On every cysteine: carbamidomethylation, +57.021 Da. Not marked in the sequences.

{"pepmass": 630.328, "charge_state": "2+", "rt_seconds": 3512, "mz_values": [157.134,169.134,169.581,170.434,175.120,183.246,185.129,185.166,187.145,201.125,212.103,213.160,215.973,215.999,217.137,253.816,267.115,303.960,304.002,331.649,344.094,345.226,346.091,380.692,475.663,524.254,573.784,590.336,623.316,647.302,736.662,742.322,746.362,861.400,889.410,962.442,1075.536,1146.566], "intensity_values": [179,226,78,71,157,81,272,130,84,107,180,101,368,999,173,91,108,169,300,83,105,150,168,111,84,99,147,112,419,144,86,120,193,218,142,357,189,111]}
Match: IALTDVDEEVR 99%
Modifications: none
Calculated mass: 1258.6405 Da
Protein: AMP deaminase (ampd3a, A0A8M3BBF1)
Taxon: Danio rerio
Ion assignments: 157.134 a2, 175.120 y1, 185.129 b2, 573.784 y10^2, 647.302 y5, 746.362 y6, 861.400 y7, 962.442 y8, 1075.536 y9, 1146.566 y10

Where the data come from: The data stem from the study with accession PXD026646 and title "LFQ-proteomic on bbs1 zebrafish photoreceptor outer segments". Sample: Danio rerio. Sample details: material: photoreceptor outer segments (retina); genotype: bbs1 knockout; time: adult, 5 months; extract: sucrose gradient enriched outer segments. Enzyme: trypsin. The measurements used Q Exactive HF as the mass spectrometer and HCD for fragmentation.